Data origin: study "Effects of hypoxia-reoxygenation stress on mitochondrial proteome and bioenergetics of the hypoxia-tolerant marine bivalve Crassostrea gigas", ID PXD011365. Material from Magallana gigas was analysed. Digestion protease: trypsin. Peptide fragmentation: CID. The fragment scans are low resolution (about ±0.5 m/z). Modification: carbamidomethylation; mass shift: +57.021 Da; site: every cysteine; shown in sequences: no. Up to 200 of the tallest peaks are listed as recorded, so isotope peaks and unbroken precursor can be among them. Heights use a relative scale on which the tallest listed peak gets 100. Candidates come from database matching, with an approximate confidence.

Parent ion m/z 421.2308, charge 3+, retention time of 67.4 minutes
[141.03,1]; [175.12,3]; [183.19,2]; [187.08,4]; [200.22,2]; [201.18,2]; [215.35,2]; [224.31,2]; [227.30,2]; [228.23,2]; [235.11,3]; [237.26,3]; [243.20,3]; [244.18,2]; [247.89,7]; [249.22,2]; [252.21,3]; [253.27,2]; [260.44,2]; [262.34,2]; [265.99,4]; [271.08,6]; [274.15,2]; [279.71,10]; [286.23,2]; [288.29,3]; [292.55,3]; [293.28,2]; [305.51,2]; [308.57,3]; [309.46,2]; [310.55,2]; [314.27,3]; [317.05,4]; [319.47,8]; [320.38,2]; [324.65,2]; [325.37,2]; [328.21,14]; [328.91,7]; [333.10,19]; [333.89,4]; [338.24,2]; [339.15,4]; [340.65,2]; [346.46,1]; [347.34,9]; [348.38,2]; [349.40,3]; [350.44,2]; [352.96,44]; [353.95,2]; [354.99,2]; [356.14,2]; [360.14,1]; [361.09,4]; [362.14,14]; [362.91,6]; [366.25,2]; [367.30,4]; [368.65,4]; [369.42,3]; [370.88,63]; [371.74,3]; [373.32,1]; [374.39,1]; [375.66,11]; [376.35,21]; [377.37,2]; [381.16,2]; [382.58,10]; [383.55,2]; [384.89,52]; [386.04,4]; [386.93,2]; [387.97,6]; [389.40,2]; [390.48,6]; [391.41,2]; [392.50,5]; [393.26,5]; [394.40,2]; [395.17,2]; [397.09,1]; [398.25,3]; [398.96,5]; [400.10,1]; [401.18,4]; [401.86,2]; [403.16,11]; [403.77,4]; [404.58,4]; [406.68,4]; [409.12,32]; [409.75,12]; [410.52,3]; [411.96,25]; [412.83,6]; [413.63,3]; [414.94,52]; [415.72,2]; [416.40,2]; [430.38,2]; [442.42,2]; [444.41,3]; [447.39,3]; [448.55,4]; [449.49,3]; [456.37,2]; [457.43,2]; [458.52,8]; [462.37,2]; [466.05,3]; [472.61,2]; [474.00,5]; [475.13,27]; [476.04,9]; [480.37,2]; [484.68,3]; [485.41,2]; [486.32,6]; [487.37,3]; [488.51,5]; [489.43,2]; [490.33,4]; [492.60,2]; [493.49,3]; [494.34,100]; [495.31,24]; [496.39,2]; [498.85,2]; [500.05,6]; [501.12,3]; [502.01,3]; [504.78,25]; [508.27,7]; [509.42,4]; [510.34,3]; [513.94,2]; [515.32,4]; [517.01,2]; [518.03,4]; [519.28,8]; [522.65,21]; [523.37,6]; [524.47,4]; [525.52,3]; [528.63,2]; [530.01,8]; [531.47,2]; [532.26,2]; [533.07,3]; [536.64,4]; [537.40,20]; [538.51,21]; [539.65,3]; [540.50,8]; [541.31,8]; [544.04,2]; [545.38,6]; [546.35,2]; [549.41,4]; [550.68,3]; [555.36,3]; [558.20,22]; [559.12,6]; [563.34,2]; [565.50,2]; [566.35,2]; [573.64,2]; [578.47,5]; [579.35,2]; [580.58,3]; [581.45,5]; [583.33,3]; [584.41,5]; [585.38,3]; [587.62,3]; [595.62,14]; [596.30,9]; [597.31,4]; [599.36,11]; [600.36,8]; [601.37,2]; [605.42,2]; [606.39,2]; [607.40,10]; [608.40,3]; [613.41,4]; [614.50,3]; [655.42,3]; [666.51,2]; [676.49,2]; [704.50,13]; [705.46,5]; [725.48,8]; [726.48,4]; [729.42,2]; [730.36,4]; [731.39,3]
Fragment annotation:
ion	m/z
y3	347.34
y4	494.34
y5	607.40
y6	704.50
y6++	352.96
y9++	538.51
y10++	596.30
b2	187.08
b5++	279.71
b6++	328.21
b7++	384.89
b5 or b10++	558.20
y4 13C	495.31
y5 13C	608.40
y6 13C	705.46
ID: ADKDQPLFSIK
Estimated probability: 99%
Lower-ranked matches: none in contention
Chemical formula: C57H92N14O18; Calculated mass: 1260.6714 Da; Precursor error: -0.7 ppm; Intensity explained: 27%; Cleavages seen: 6 of 10; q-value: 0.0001; Observed mass: 1260.671 Da; Order not fixed by the main ion series: K3-Q5, S9-K11